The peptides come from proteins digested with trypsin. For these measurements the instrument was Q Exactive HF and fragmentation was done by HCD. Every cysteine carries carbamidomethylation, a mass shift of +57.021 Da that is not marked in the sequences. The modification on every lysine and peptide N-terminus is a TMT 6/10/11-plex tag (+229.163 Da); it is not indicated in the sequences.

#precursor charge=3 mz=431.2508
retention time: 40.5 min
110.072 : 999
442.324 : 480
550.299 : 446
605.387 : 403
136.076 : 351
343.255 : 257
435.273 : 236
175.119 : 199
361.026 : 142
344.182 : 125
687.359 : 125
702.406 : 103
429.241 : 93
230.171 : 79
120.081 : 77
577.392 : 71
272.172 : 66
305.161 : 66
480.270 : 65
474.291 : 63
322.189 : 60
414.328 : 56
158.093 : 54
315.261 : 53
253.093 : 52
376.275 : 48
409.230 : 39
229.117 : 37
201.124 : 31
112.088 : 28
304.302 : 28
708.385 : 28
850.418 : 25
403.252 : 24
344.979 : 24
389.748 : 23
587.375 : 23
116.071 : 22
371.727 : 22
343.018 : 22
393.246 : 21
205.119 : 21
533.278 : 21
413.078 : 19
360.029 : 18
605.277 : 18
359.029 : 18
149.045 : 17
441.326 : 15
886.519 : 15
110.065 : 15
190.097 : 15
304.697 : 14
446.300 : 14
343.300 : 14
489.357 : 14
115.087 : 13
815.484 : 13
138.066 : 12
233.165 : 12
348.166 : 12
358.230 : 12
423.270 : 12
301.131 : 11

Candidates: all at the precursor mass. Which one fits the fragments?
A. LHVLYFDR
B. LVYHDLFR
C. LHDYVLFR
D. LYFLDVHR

LVYHDLFR, choice B. b and y ions matched to peaks: 2 for A, 12 for B, 5 for C and 2 for D.

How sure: 99%
Assignments: 175.119 [y1 +R]; 322.189 [y2 +F]; 435.273 [y3 +L]; 550.299 [y4 +D]; 687.359 [y5 +H]; 344.182 [y5²⁺]; 850.418 [y6 +Y]; 343.255 [b1 +L]; 442.324 [b2 +V]; 605.387 [b3 +Y]; 371.727 [b4²⁺ +H]; 429.241 [b5²⁺ +D]; 158.093 [y1-NH3]; 305.161 [y2-NH3]; 533.278 [y4-NH3]; 587.375 [b3-H2O]; 315.261 [a1]; 414.328 [a2]; 577.392 [a3]; 201.124 [int DL-CO]; 229.117 [int DL]; 253.093 [int HD]; 301.131 [int YH]; 110.072 [imm H]; 112.088 [imm R-NH3]; 120.081 [imm F]; 136.076 [imm Y]; 230.171 [whole tag]